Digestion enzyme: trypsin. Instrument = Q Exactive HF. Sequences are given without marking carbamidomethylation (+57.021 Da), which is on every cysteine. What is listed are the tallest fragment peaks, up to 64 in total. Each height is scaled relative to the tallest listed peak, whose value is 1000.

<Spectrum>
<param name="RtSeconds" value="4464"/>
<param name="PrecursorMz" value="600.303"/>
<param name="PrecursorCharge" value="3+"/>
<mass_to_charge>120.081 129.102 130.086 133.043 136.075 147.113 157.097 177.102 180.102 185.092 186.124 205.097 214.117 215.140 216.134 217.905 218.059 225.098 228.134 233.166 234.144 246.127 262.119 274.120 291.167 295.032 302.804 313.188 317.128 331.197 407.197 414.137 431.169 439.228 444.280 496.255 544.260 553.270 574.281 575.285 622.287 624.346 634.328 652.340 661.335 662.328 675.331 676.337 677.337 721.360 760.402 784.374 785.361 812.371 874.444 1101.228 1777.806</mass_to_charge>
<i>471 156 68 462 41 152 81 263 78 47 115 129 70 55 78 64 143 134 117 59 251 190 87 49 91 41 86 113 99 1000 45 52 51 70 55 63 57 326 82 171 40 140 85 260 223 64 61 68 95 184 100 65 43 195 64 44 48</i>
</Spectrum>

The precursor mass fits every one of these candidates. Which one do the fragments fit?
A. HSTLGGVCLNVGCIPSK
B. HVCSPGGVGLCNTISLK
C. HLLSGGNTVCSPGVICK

Choice A, HSTLGGVCLNVGCIPSK. Looking at matched b and y ions, we get 14 for A, 1 for B and 2 for C.

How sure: near certain
Ion assignments: 331.20 y3, 133.04 Imm-C(cam), 553.27 b6, 652.34 b7, 234.14 y2, 661.34 y6, 812.37 b8, 246.13 CL-CO internal, 129.10 y1-H2O, 147.11 y1, 218.06 GC internal, 624.35 a7, 225.10 b2, 228.13 LN internal, 186.12 NV-CO internal, 313.19 y3-H2O, 760.40 y7, 317.13 GVC internal, 634.33 b7-H2O, 574.28 y10++, 157.10 y3-H2O++, 216.13 y2-H2O, 439.23 b4, 214.12 NV internal, 130.09 y1-NH3, 784.37 a8, 874.44 y8, 496.26 b5, 215.14 TL internal, 444.28 y4, 431.17 NVGC internal, 274.12 CL internal, 185.09 PS internal